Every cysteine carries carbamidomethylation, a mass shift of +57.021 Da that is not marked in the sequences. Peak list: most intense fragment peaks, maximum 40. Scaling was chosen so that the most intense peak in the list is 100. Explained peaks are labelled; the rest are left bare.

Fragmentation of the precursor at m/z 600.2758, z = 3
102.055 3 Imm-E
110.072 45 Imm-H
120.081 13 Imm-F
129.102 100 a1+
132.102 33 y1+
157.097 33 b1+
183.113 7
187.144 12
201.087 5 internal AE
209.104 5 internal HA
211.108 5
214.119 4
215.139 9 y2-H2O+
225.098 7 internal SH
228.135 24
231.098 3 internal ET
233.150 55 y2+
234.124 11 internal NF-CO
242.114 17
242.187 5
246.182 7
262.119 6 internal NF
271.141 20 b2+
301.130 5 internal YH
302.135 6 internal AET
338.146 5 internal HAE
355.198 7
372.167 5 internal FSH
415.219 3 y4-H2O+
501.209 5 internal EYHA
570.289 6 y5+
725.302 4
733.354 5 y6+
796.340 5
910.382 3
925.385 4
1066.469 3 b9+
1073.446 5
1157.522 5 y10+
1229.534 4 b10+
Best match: [+43.0058]-LNFSHGTHEYHAETI (0.99)
Elemental formula: C79H111N23O26 | Calculated monoisotopic mass: 1797.8071 Da | Precursor error: -0.8 ppm | Explained intensity: 79% | Cleavages seen: 7 of 14 | Protein: Pyruvate kinase PKM (PKM, P14618) | Residues: 74-88 | Species: Homo sapiens | Order not fixed by the main ion series: F3-H5, G6-E9, H11-E13

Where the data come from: The material is from Homo sapiens. Recorded for this sample: clinical group: histologically normal; time: adult; material: monocytes; extract: basic reversed-phase peptide fractionation; method: basic reversed-phase fractionation, LTQ Orbitrap Velos; fraction: 14. Fragmentation was carried out by HCD.